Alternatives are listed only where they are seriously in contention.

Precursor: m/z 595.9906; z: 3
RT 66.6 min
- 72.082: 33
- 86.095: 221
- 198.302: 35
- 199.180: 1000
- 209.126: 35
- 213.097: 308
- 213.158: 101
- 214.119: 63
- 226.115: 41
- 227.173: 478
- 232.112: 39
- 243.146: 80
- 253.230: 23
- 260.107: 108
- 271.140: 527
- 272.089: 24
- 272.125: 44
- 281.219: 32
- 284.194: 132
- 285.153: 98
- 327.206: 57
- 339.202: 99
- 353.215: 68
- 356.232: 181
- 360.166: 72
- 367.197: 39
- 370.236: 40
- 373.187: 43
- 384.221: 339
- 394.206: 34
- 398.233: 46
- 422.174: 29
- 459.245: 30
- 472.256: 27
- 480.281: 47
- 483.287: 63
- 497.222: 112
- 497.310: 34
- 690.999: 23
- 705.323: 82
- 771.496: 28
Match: LLGNVLVC[Carbamidomethyl]VLAHHFGH (high, 99%)
Molecular formula: C82H128N24O19S
Monoisotopic mass: 1784.9508 Da
Precursor error: -0.5 ppm
Bonds covered: 9 of 15
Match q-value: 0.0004
Observed mass: 1784.950 Da
Residues the ladder does not order: L6-C8, V9-L10, A11-H12, G15-H16
Annotation: 72.08 Imm-V | 86.10 Imm-L/I | 199.18 a(2) | 213.10 y(2) | 213.16 int VL | 214.12 int NV | 227.17 b(2) | 232.11 int VC[Carbamidomethyl]-CO | 260.11 int VC[Carbamidomethyl] | 271.14 int GNV | 284.19 b(3) | 285.15 int LGN | 360.17 y(3) | 373.19 int LVC[Carbamidomethyl] | 384.22 int LGNV | 398.23 b(4) | 459.25 y(8) 2+ | 472.26 int VLVC[Carbamidomethyl] | 480.28 b(5)-NH3 | 497.22 y(4) | 497.31 b(5) | 705.32 y(6)

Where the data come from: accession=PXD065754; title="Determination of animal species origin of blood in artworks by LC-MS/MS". Conditions of this sample: extract: tryptic peptide digest. Proteins were proteolysed with trypsin. Instrument used: timsTOF HT.